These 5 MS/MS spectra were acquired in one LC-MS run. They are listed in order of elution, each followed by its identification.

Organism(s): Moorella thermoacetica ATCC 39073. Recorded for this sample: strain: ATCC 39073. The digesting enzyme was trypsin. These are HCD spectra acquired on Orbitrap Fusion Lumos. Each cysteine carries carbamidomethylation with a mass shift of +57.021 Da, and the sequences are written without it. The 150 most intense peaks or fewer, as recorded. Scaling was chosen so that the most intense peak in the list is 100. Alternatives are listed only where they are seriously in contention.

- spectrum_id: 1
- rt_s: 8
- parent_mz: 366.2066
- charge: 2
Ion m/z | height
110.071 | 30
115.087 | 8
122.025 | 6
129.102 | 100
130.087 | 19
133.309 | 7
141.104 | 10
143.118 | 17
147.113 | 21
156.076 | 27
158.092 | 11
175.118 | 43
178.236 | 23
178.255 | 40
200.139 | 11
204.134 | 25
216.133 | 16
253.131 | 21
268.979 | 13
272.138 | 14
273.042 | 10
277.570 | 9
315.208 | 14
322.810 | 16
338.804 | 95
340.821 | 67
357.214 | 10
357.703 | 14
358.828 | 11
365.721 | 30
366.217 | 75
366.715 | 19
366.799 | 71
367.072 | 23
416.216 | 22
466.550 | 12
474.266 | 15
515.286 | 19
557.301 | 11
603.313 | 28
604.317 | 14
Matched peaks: y1 = 147.113; y2 = 204.134; y4 = 416.216; y5 = 515.286; b2 = 216.133; b3 = 315.208; y1-H2O = 129.102; y1-NH3 = 130.087
Putative peptide: SKVPDGK isolated at M+1 (0.90)
Modified residues: none | Theoretical neutral mass: 729.4021 Da | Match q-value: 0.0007 | Measured neutral mass: 730.399 Da (M+1 peak)

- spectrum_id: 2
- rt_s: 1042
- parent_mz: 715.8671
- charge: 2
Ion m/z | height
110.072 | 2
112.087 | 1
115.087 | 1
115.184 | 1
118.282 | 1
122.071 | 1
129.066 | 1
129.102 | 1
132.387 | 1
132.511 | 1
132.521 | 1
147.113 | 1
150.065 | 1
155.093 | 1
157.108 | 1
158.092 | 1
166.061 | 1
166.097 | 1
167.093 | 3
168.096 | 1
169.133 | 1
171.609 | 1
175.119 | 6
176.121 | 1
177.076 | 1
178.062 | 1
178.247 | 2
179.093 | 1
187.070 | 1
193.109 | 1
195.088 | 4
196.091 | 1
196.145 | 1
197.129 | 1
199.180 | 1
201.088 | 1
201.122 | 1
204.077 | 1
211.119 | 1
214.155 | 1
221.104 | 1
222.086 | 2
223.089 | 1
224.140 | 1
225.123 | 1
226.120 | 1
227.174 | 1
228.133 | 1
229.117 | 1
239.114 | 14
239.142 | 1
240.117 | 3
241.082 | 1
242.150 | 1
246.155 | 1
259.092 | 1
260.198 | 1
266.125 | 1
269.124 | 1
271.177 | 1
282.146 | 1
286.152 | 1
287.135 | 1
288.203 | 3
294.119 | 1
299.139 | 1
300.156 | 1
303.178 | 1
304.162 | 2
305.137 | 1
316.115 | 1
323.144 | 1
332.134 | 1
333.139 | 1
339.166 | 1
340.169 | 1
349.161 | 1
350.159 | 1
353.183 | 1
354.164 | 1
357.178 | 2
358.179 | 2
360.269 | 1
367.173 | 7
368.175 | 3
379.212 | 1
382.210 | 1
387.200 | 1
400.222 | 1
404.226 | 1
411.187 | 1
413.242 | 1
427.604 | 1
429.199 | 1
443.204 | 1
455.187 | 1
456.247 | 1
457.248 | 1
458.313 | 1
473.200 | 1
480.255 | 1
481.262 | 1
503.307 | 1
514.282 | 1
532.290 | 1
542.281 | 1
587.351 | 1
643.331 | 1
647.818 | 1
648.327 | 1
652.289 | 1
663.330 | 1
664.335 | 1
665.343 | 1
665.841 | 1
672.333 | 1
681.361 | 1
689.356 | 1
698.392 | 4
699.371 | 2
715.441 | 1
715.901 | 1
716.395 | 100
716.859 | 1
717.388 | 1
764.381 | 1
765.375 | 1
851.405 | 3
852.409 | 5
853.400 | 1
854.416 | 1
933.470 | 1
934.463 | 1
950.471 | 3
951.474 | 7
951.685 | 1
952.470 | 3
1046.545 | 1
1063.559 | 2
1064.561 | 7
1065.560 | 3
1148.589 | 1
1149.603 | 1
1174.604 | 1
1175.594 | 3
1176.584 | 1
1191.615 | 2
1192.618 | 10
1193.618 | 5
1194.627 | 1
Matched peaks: y1 = 175.119; y2 = 246.155; y3 = 303.178; y4 = 404.226; y5 = 532.290; y6 = 663.330; y7 = 764.381; y8 = 851.405; y9 = 950.471; y10 = 1063.559; y11 = 1191.615; b2 = 239.114; b3 = 367.173; b4 = 480.255; y1-H2O = 157.108; y1-NH3 = 158.092; y3-NH3 = 286.152; y4-NH3 = 387.200; b2-H2O = 221.104; b3-H2O = 349.161; a2 = 211.119; int(QTG-H2O) = 269.124; int(QTG) = 287.135; int(HQI) = 379.212; immonium H = 110.072; immonium R-NH3 = 112.087; y1 iso1 = 176.121; b2 iso1 = 240.117; b3 iso1 = 368.175; b4 iso1 = 481.262; y6 iso1 = 664.335; y8 iso1 = 852.409; y9 iso1 = 951.474; y9 iso2 = 952.470; y10 iso1 = 1064.561; y10 iso2 = 1065.560; y11 iso1 = 1192.618; y11 iso2 = 1193.618; y11 iso3 = 1194.627
Putative peptide: THQIVSTMQTGAR isolated at M+1 (0.99)
Modified residues: none | Theoretical neutral mass: 1428.7143 Da | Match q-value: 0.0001 | Measured neutral mass: 1429.720 Da (M+1 peak)

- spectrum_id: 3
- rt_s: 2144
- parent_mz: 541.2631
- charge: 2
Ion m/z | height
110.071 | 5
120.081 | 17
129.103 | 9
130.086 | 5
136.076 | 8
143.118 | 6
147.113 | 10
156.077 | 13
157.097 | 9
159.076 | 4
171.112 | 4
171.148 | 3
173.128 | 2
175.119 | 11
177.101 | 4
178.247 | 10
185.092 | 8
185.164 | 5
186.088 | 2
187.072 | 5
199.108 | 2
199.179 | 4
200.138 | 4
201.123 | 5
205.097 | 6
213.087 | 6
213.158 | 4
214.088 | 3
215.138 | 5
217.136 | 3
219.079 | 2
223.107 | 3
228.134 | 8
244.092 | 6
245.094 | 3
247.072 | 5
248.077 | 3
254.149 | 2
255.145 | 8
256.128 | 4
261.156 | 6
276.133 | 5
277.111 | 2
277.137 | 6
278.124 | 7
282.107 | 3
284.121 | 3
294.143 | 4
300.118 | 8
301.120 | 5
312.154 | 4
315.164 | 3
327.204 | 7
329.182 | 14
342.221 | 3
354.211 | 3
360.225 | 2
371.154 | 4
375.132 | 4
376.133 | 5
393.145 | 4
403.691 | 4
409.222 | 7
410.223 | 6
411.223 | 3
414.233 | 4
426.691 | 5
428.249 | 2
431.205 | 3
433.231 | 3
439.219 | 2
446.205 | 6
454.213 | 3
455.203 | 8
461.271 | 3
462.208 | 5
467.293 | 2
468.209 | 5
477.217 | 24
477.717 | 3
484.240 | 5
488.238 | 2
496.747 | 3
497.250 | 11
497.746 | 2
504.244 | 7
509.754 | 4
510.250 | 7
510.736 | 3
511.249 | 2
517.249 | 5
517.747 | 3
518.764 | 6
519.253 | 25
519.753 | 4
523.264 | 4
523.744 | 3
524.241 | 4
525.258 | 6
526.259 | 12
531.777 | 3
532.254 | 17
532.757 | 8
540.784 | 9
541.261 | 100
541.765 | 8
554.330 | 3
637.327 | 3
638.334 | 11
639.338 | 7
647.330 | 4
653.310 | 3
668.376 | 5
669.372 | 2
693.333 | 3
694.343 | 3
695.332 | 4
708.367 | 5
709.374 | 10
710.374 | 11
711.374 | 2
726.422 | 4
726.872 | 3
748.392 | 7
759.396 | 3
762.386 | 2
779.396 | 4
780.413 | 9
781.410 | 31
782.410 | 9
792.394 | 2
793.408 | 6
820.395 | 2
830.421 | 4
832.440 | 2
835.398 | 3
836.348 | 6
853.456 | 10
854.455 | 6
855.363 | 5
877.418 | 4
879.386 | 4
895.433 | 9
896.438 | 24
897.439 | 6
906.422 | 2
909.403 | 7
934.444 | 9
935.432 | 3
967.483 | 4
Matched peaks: y1 = 147.113; y2 = 261.156; y3 = 360.225; y4 = 461.271; y6 = 647.330; y7 = 748.392; y8 = 877.418; y8++ = 439.219; y9 = 934.444; b2 = 205.097; y1-H2O = 129.103; y1-NH3 = 130.086; y6-H2O++ = 315.164; a2 = 177.101; prec-H2O++ = 532.254; prec++ = 541.261; immonium F = 120.081; prec-H2O++ iso1 = 532.757; prec++ iso1 = 541.765
Putative peptide: FGETDATVNK (0.85) / something unlisted (0.15)
Modified residues: none | Theoretical neutral mass: 1080.5088 Da | Error: +2.7 ppm | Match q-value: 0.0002 | Measured neutral mass: 1080.512 Da

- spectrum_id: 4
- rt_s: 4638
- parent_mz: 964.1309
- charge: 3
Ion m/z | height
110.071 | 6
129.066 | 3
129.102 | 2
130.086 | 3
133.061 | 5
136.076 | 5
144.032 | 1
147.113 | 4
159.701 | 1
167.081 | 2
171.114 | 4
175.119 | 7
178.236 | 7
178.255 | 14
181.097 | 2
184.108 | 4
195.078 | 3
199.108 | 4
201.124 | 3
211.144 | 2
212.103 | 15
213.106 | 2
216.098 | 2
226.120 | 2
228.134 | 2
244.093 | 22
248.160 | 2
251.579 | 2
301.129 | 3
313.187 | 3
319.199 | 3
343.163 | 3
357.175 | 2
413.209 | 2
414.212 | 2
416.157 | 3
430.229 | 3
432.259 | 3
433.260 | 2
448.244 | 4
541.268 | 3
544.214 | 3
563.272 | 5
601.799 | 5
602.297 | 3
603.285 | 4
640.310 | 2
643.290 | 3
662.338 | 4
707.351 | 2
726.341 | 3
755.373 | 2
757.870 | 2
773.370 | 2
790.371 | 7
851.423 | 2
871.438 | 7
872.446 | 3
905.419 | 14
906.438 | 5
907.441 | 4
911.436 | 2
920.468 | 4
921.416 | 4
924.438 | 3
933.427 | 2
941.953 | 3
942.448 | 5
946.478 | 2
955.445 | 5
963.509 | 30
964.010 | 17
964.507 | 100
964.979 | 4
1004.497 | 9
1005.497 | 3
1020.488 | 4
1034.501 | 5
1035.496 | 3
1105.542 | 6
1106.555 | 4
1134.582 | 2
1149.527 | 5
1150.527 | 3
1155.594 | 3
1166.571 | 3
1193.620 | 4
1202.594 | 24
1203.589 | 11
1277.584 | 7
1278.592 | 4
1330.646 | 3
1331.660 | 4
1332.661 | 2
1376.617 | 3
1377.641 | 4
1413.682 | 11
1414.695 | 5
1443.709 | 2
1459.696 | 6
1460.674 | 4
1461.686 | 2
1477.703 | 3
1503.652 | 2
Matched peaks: y1 = 147.113; y2 = 248.160; y3 = 319.199; y4 = 448.244; y5 = 563.272; y6 = 662.338; y8 = 905.419; y9 = 1004.497; y10 = 1105.542; y11 = 1202.594; y11++ = 601.799; y13 = 1413.682; y13++ = 707.351; y14++ = 757.870; b2 = 244.093; b3 = 357.175; b7 = 871.438; b8 = 1034.501; b9 = 1149.527; b10 = 1277.584; b12 = 1477.703; y1-H2O = 129.102; y1-NH3 = 130.086; y4-H2O = 430.229; y7-NH3 = 773.370; b5-H2O = 603.285; b12-H2O = 1459.696; b12-NH3 = 1460.674; a2 = 216.098; int(TP-CO) = 171.114; int(TP-H2O) = 181.097; int(PN-CO) = 184.108; int(TP) = 199.108; int(VT) = 201.124; int(PN) = 212.103; int(QV) = 228.134; int(HY) = 301.129; int(DQV) = 343.163; int(HYD) = 416.157; int(HYDQ) = 544.214; immonium H = 110.071; immonium Y = 136.076; int(PN) iso1 = 213.106; y11++ iso1 = 602.297; b7 iso1 = 872.446; y9 iso1 = 1005.497; b8 iso1 = 1035.496; b9 iso1 = 1150.527; y11 iso1 = 1203.589; b10 iso1 = 1278.592; y13 iso1 = 1414.695; b12-NH3 iso1 = 1461.686
Putative peptide: N[Deamidated]QITYIHYDQVTPNPTVDQVDEATK (0.85) / NQ[Deamidated]ITYIHYDQVTPNPTVDQVDEATK (0.15)
Positional isomers that this scan does not fully resolve.
Modified residues: deamidation on N1 | Theoretical neutral mass: 2889.3668 Da | Error: +1.4 ppm | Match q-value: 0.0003 | Measured neutral mass: 2889.371 Da

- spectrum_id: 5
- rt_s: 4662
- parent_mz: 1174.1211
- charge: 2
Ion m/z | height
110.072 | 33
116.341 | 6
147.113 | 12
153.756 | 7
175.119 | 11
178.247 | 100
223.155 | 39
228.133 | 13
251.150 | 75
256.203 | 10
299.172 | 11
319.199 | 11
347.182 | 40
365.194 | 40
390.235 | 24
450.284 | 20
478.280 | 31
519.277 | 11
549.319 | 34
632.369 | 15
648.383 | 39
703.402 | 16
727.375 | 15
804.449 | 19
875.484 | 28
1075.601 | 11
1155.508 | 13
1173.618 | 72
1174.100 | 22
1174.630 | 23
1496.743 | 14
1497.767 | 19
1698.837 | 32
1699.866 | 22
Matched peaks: y1 = 147.113; y3 = 319.199; y4 = 390.235; y5 = 519.277; y6 = 632.369; y7 = 703.402; y8 = 804.449; y9 = 875.484; y11 = 1075.601; y15 = 1496.743; y17 = 1698.837; b2 = 251.150; b3 = 365.194; b4 = 478.280; b5 = 549.319; b6 = 648.383; b3-H2O = 347.182; b14-H2O++ = 727.375; a2 = 223.155; a4 = 450.284; prec++ = 1173.618; int(LN) = 228.133; int(NIA) = 299.172; immonium H = 110.072
Putative peptide: HLNIAVTTGNSYTVATALEATAK isolated at M+1 (0.98)
Modified residues: none | Theoretical neutral mass: 2345.2227 Da | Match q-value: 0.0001 | Measured neutral mass: 2346.228 Da (M+1 peak)